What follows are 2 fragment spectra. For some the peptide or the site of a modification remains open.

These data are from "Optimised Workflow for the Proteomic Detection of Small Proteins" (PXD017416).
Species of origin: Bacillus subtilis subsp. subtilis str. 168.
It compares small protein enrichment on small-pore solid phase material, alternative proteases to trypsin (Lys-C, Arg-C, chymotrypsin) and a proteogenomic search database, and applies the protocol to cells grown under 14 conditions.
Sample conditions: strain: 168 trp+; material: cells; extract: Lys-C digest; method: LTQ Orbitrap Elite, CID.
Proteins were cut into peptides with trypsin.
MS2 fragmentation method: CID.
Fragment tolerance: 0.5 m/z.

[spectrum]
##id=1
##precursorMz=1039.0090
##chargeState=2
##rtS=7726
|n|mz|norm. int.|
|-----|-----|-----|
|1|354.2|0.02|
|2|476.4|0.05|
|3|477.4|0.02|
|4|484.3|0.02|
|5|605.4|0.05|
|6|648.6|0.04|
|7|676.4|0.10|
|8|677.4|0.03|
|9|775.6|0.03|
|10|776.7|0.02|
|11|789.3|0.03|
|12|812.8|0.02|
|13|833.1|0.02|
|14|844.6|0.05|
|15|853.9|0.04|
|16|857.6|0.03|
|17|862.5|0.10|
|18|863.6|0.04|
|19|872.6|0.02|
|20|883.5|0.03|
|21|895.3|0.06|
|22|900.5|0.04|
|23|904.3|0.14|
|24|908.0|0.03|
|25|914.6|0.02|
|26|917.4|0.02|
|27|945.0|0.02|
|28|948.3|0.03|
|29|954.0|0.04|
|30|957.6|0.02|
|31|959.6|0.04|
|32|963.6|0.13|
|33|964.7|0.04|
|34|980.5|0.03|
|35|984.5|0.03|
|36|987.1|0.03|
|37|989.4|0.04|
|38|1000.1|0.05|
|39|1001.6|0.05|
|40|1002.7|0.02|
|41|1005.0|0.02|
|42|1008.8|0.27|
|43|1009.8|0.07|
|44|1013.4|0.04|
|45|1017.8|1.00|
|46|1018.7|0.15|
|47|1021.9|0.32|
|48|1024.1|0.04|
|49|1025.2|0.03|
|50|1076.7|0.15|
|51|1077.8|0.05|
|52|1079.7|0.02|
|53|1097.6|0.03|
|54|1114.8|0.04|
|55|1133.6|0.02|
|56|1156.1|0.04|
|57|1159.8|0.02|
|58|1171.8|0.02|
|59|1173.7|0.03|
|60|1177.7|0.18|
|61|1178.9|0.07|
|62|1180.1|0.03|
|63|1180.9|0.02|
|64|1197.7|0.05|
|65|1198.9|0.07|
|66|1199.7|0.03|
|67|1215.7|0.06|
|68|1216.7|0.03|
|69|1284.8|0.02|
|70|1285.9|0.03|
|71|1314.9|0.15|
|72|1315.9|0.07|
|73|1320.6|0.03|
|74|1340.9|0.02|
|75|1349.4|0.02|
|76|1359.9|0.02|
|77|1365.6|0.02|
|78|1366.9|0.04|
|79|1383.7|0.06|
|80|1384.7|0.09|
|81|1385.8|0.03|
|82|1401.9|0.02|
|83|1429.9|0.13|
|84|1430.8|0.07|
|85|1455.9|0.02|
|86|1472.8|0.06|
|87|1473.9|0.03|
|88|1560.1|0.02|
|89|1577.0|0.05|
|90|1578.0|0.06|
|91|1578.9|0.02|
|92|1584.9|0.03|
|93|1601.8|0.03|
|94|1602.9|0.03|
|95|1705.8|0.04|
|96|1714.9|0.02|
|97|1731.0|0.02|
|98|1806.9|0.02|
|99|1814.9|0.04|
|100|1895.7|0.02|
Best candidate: [+43.0058]-GAVTEFDHTLTSVAEETVK, more likely than not, 80%
Observed mass: 2076.003 Da
Labelled peaks: 354.2 is b4-H2O, 476.4 is y4, 477.4 is y4 iso1, 605.4 is y5, 676.4 is y6, 677.4 is y6 iso1, 775.6 is y7, 776.7 is y7 iso1, 862.5 is y8, 863.6 is y8 iso1, 900.5 is b8, 904.3 is y16 2+, 963.6 is y9, 964.7 is y9 iso1, 1001.6 is b9, 1002.7 is b9 iso1, 1076.7 is y10, 1077.8 is y10 iso1, 1177.7 is y11, 1178.9 is y11 iso1, 1197.7 is b11-H2O, 1215.7 is b11, 1216.7 is b11 iso1, 1314.9 is y12, 1315.9 is y12 iso1, 1383.7 is b13-H2O, 1384.7 is b13-NH3, 1385.8 is b13-NH3 iso1, 1401.9 is b13, 1429.9 is y13, 1430.8 is y13 iso1, 1472.8 is b14, 1473.9 is b14 iso1, 1577.0 is y14, 1578.0 is y14 iso1, 1601.8 is b15, 1602.9 is b15 iso1, 1705.8 is y15, 1731.0 is b16, 1806.9 is y16

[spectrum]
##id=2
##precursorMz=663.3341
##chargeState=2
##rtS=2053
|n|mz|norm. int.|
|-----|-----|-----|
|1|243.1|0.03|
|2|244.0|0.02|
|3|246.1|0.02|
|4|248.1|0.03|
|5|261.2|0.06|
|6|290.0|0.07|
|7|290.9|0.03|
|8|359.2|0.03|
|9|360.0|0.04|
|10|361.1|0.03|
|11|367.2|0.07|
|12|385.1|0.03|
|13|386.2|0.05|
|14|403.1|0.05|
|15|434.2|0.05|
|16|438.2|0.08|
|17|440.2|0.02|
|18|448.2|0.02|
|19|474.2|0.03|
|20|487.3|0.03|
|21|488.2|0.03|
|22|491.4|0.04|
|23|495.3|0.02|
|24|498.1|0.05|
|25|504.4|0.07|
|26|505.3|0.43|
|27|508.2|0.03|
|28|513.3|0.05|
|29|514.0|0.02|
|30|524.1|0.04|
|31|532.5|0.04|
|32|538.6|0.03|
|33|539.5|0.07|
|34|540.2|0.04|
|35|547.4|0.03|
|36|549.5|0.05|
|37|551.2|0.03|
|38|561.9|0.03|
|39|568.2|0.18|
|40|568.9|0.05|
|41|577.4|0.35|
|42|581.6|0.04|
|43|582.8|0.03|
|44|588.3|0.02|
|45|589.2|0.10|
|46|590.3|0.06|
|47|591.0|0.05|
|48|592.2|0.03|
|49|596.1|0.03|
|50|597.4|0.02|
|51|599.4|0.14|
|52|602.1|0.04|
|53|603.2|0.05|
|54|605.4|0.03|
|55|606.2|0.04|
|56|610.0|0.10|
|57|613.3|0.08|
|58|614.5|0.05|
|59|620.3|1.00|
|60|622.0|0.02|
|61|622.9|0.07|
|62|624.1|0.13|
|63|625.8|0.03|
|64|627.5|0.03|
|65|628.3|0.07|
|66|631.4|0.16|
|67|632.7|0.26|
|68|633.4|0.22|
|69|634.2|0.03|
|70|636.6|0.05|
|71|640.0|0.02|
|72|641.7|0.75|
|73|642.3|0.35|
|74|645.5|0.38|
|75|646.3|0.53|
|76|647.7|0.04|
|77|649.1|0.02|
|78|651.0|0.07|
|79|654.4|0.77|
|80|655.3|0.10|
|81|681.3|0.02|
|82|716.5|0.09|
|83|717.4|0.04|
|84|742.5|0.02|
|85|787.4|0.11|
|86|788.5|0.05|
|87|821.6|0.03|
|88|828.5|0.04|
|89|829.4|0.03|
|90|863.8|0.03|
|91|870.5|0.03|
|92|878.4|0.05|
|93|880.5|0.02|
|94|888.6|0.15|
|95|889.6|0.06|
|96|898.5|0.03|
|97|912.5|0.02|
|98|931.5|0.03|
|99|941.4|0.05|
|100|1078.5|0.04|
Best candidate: [+43.0058]-EAGHTAAFIHTK, more likely than not, 80%
Observed mass: 1324.654 Da
Labelled peaks: 438.2 is b4, 577.4 is y11 2+, 645.5 is y5, 654.4 is prec-H2O 2+, 681.3 is b7, 716.5 is y6, 717.4 is y6 iso1, 787.4 is y7, 788.5 is y7 iso1, 828.5 is b8, 870.5 is y8-H2O, 888.6 is y8, 889.6 is y8 iso1, 1078.5 is b10